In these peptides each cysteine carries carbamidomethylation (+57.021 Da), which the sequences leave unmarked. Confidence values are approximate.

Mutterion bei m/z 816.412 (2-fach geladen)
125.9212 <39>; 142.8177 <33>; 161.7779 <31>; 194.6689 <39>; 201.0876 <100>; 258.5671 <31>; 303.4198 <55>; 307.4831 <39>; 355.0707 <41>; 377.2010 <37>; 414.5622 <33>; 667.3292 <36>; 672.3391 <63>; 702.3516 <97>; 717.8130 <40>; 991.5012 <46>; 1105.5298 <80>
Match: AEVNLNEIDEKTEK, probability 90%
PTMs: none | Monoisotopic mass: 1630.8050 Da | Explained intensity: 31% | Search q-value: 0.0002 | From protein: ABC transporter ATP-binding protein (BATR1942_20975, A0ABN3ZHP2) | Residues: 214-227 | Precursor neutral mass: 1630.809 Da
Fragment assignments: 201.0876 [b2], 1105.5298 [y9], 991.5012 [y8], 377.2010 [y3]

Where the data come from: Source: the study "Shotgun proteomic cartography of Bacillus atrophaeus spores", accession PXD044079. Origin (species): Bacillus atrophaeus ATCC 9372. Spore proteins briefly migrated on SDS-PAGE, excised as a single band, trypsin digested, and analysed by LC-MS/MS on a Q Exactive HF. Digested with trypsin. Instrument of acquisition: Q Exactive HF.